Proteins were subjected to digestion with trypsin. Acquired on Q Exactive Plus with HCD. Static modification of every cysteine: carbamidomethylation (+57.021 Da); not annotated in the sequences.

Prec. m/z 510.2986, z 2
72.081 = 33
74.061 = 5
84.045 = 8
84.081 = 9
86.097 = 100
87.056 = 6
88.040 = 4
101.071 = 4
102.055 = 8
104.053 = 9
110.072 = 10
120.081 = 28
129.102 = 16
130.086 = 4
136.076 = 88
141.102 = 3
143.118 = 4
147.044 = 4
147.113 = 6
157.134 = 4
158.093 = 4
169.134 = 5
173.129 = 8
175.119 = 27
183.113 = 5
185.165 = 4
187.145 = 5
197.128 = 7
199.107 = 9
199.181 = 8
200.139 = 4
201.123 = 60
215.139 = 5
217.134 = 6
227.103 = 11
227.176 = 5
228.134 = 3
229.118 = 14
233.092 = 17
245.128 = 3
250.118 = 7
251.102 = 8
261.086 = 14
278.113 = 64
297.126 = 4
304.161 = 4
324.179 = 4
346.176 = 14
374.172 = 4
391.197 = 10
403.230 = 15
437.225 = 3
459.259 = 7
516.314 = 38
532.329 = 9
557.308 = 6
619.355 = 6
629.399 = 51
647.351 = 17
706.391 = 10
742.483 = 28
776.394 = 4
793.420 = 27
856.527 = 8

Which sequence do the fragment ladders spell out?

Precursor m/z 510.2986 at 2+ works out to 1018.583 Da neutral mass.

The y series goes from the C-terminus, and its starting value is water plus a proton (19.018):
y1 175.119: +156.101 = R
y2 304.161: +129.042 = E
y3 403.230: +99.069 = V
y4 516.314: +113.084 = L/I
y5 629.399: +113.085 = L/I
y6 742.483: +113.084 = L/I
y7 856.527: +114.044 = N
From: last y ion; to: whole peptide (MH+); difference: 163.06 = Y

For the b series, read from the N-terminus and start from a proton (1.007):
b2 278.113: +277.106 = a gap (could be N + Y, in either order)
b3 391.197: +113.084 = L/I

The matched peptide is YNILLVER, calculated mass 1018.581 Da. These steps cannot tell L from I.

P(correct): 0.99
Interpreted peaks: V immonium at 72.081, E-18 immonium at 84.045, L/I immonium at 86.097, N immonium at 87.056, E immonium at 102.055, Y immonium at 136.076, y1-17 at 158.093, y1 at 175.119, internal-IL-28 at 199.181, internal-NI-28 at 200.139, internal-VE-28 at 201.123, internal-IL at 227.176, internal-NI at 228.134, internal-VE at 229.118, a2 at 250.118, b2-17 at 261.086, b2 at 278.113, y2 at 304.161, b3-17 at 374.172, b3 at 391.197, y3 at 403.230, y4 at 516.314, y5 at 629.399, y6 at 742.483, y7 at 856.527